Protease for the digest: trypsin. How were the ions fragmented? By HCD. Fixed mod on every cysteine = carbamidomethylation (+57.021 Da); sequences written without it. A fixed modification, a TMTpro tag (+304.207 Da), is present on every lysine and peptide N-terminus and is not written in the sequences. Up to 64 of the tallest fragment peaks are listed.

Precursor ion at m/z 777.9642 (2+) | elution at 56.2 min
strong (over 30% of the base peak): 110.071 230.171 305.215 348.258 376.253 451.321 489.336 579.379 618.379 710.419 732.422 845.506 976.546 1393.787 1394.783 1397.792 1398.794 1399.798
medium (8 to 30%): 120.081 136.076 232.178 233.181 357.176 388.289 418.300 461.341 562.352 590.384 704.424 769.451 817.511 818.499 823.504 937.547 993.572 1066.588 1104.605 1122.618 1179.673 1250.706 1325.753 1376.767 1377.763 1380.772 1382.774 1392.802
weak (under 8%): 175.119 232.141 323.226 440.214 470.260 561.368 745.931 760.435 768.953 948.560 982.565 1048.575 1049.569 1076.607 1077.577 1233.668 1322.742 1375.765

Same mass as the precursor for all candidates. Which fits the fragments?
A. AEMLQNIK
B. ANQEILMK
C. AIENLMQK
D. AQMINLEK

Candidate C: AIENLMQK.

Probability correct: 99%
Peak assignments: 376.253 b1, 732.422 b4, 845.506 b5, 451.321 y1, 710.419 y3, 976.546 b6, 305.215 whole tag, 579.379 y2, 489.336 b2, 618.379 b3, 348.258 a1, 1104.605 b7, 817.511 a5, 937.547 y5, 823.504 y4, 1066.588 y6, 1179.673 y7, 562.352 y2-NH3, 769.451 precursor-NH3²⁺, 590.384 a3, 461.341 a2, 357.176 IEN internal, 704.424 a4, 1076.607 a7, 561.368 y2-H2O, 1049.569 y6-NH3, 1048.575 y6-H2O, 768.953 precursor-H2O²⁺, 470.260 IENL internal